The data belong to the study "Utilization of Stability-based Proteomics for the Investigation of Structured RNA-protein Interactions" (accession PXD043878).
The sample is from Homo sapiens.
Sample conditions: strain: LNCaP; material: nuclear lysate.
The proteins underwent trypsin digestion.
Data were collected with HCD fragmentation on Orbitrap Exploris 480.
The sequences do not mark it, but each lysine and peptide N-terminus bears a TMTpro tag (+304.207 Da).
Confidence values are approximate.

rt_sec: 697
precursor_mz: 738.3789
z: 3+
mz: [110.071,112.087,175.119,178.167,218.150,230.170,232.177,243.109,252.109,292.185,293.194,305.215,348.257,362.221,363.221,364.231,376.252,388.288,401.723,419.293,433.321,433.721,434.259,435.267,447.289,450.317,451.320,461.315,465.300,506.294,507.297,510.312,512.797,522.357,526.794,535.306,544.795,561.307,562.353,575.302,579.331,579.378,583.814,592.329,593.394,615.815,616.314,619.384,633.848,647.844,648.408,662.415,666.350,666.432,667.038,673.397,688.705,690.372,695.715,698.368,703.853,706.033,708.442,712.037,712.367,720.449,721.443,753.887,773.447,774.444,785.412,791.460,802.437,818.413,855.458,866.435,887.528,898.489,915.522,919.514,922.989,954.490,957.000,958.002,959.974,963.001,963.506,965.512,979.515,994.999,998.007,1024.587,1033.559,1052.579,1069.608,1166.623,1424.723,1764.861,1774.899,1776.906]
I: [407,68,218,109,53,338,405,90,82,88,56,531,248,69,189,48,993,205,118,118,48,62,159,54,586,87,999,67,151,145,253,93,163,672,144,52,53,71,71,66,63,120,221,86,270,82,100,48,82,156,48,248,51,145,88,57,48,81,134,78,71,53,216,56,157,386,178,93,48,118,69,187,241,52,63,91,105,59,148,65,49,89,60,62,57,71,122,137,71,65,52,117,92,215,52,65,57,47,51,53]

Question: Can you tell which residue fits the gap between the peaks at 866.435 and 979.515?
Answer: The spacing of 113.080 matches leucine or isoleucine (L/I), whose residue mass is 113.084.

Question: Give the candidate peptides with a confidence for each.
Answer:
1) RM[Oxidation]EELHNQEM[Oxidation]QK [99%]

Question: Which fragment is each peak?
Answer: 451.320 is y1; 305.215 is tag ion; 110.071 is H immonium; 662.415 is y3-CH4SO; 802.437 is b4-CH4SO; 1052.579 is b6-CH4SO; 791.460 is y4-CH4SO; 915.522 is b5-CH4SO; 965.512 is y5-H2O; 579.378 is y2; 616.314 is b7++ M+1; 1033.559 is y6-CH4SO; 866.435 is b4; 615.815 is b7++; 979.515 is b5; 562.353 is y2-NH3; 112.087 is R-NH3 immonium; 461.315 is b1; 1166.623 is b7-CH4SO; 919.514 is y5-CH4SO; 855.458 is y4; 433.721 is b4++; 673.397 is b3-CH4SO; 433.321 is a1

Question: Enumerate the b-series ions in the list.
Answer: b1, b4, b5 and b7.